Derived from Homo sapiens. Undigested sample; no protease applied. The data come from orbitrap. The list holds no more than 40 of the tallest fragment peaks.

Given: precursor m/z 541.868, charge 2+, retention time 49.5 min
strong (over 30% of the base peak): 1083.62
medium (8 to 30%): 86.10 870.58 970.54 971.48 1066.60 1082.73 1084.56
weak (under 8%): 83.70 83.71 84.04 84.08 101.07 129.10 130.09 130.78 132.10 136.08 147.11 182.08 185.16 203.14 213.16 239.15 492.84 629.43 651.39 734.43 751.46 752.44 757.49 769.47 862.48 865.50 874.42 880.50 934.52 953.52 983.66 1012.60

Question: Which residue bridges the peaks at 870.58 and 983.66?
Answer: The interval measures 113.08 and matches leucine or isoleucine (L/I), residue mass 113.08.

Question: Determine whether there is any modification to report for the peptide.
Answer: No, nothing to report.

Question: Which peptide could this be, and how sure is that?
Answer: VLLQKQILK
Est. probability: 99%

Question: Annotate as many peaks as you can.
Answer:
147.11 y_1
629.43 y_5
757.49 y_6
870.58 y_7
983.66 y_8
213.16 b_2
129.10 y_1-H2O
130.09 y_1-NH3
185.16 a_2
1082.73 precursor
84.04 immonium Q-NH3
84.08 immonium K-NH3
86.10 immonium L/I
101.07 immonium Q

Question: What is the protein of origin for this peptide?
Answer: Importin-8 (IPO8, O15397), residues 198 to 206.

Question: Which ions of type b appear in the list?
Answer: b2.

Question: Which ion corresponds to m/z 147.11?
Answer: The ion at m/z 147.11 is y_1, corresponding to the last residue (K), charge 1+.

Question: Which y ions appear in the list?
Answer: y1, y5, y6, y7 and y8.